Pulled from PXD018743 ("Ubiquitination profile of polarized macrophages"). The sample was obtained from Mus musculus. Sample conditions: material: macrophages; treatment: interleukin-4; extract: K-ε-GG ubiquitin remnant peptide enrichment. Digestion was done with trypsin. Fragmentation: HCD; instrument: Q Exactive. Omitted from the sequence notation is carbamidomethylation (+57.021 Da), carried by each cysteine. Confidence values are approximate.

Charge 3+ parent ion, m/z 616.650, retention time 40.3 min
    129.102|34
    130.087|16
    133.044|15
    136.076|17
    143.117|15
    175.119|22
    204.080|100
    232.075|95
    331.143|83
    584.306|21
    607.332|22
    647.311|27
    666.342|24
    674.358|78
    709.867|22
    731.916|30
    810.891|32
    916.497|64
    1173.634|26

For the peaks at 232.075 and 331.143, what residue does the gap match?
Difference 99.068, in line with valine (V) (residue mass 99.068).

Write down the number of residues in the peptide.
The peptide is 17 residues long.

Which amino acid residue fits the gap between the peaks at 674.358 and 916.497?
Gap: 242.139 | Match: lysine (K) with a diglycine remnant of ubiquitin | Residue mass: 242.138

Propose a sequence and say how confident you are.
CAVVSSAGSLK(gg)NSQLGR
How sure: firm, 99%

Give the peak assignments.
a1 = 133.044 | y1 = 175.119 | a2 = 204.080 | b2 = 232.075 | b3 = 331.143 | y6 = 674.358 | y13^2 = 709.867 | y7 = 916.497 | y10 = 1173.634

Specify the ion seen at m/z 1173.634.
m/z 1173.634 is y10: the last 10 residues (GSLKNSQLGR), charge 1+.